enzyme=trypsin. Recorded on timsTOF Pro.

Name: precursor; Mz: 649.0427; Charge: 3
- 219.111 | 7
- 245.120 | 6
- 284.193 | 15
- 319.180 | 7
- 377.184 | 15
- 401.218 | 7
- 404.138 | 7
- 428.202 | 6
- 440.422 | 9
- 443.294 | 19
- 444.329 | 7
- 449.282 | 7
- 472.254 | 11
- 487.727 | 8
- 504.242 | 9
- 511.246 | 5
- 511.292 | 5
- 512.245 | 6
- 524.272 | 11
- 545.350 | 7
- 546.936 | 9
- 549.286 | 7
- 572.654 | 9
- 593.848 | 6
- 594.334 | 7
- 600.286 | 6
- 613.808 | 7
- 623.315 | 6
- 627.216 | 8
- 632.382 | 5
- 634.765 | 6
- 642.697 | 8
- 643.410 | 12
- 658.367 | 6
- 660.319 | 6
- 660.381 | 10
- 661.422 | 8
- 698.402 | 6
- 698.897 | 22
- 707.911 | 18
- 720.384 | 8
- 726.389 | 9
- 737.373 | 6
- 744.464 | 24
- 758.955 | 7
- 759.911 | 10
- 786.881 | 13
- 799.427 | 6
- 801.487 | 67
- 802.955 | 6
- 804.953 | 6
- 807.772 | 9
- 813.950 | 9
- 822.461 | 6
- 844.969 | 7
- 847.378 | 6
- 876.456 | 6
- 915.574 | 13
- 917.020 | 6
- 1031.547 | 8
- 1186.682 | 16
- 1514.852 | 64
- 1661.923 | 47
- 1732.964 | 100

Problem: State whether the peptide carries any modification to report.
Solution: No, there is none to report.

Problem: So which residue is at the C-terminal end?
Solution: Lysine, i.e. K.

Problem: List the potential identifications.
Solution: LVAFTQVSNALGTVTPAKK - 99%

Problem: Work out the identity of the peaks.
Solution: {"443.294": "y(4)", "643.410": "y(6) +VT", "744.464": "y(7) +T", "801.487": "y(8) +G", "1186.682": "y(12)", "593.848": "y(12)++", "1514.852": "y(15) +TQV", "1661.923": "y(16) +F", "1732.964": "y(17) +A", "284.193": "b(3) +LVA", "660.381": "b(6) +FTQ", "1031.547": "b(10)", "449.282": "y(9)-NH3++", "698.402": "y(14)-H2O++", "698.897": "y(14)-NH3++", "822.461": "y(16)-H2O++", "632.382": "a(6)", "219.111": "int(AF)", "377.184": "int(FTQ)"}

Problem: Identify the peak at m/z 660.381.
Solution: m/z 660.381 = b(6); the first 6 residues (LVAFTQ), charge 1+.

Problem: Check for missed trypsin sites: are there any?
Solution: 1, on the C-terminal side of K18.

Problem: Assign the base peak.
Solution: Peak at m/z 1732.964, assigned y(17): the last 17 residues (AFTQVSNALGTVTPAKK), charge 1+.

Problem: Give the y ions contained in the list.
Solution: y4, y6, y7, y8, y12, y15, y16 and y17.